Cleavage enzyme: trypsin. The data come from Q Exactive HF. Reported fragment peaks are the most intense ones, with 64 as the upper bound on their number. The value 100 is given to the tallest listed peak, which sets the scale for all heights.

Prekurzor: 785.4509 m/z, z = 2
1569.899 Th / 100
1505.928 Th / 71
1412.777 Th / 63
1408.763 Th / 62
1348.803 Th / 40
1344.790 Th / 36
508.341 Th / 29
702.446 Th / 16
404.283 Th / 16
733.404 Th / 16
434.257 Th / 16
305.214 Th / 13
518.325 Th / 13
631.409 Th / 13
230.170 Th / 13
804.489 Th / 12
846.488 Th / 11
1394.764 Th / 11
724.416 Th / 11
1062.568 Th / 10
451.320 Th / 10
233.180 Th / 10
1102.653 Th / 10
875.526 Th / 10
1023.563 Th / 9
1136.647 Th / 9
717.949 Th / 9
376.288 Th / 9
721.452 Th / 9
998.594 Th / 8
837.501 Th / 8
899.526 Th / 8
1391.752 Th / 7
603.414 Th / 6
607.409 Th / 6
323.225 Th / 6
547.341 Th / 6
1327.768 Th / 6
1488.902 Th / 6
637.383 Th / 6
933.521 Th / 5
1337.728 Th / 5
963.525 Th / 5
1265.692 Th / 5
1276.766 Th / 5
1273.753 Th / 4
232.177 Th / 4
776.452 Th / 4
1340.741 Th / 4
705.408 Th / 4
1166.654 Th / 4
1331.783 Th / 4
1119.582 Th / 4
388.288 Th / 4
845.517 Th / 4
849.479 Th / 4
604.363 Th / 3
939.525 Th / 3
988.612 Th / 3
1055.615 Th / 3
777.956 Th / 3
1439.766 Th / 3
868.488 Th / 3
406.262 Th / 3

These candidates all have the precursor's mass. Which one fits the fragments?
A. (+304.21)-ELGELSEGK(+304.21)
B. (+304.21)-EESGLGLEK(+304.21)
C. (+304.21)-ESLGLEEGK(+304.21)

The peptide is (+304.21)-ELGELSEGK(+304.21) (A). b and y ions matched to peaks: 15 for A, 4 for B and 9 for C.

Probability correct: 0.99
Peak labels:
whole tag	305.21
a1	406.26
b1	434.26
y1	451.32
y2	508.34
b2	547.34
b3	604.36
y3	637.38
a4	705.41
y4	724.42
b4	733.40
parent-H2O^2	776.45
y5	837.50
b5	846.49
b6	933.52
y7	1023.56
b7	1062.57
b8	1119.58
y8	1136.65
parent	1569.90
Probable co-eluting peptide: (+304.21)-VNLAM(+15.99)NVGK(+304.21) (2+, m/z 785.47): b2 518.33, y3 607.41, b3 631.41, b4 702.45, y4 721.45, b5 849.48, y5 868.49, y6 939.53, b6 963.53, y8 1166.65